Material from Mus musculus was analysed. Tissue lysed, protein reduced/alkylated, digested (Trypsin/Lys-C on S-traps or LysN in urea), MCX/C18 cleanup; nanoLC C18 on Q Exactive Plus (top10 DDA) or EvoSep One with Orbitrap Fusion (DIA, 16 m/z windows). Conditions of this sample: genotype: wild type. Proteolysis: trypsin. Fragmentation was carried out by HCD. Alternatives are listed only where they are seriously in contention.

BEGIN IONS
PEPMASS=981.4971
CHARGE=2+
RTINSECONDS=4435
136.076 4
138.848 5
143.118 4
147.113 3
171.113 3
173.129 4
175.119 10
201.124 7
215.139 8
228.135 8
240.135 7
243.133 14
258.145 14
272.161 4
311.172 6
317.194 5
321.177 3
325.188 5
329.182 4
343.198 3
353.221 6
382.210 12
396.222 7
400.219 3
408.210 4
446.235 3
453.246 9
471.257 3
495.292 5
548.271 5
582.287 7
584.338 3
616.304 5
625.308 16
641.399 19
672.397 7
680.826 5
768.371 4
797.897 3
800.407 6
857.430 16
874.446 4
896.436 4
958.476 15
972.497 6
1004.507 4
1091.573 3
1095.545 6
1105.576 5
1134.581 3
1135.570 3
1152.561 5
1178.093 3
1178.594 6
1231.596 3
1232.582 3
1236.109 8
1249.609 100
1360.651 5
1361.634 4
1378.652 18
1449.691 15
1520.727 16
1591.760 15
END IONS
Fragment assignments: 175.119 is y1 +R, 317.194 is y3 +AA, 446.235 is y4 +E, 800.407 is y7 +PAW, 857.430 is y8 +G, 958.476 is y9 +T, 1095.545 is y10 +H, 548.271 is y10²⁺, 1152.561 is y11 +G, 1249.609 is y12 +P, 625.308 is y12²⁺, 1378.652 is y13 +E, 1449.691 is y14 +A, 1520.727 is y15 +A, 1591.760 is y16 +A, 896.436 is y18²⁺ +SI, 171.113 is b2 +GI, 258.145 is b3 +S, 584.338 is b7, 1105.576 is b12, 1231.596 is y12-H2O, 1232.582 is y12-NH3, 616.304 is y12-H2O²⁺, 1360.651 is y13-H2O, 1361.634 is y13-NH3, 680.826 is y13-H2O²⁺, 240.135 is b3-H2O, 353.221 is b4-H2O, 495.292 is b6-H2O, 143.118 is a2, 972.497 is prec-H2O²⁺, 173.129 is int(IS-CO), 201.124 is int(IS), 272.161 is int(SIA), 343.198 is int(SIAA)
Possible peptides:
#1 GISIAAAEPGHTGPAWEAAR, 0.99
PTMs: none | Elemental formula: C86H132N26O27 | Calculated mass: 1960.9755 Da | Explained intensity: 67% | Backbone bonds with an ion: 15 of 19 | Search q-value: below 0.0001 | Protein match: Spartin (Spart, Q8R1X6) | Residues: 56-75 | Species: Mus musculus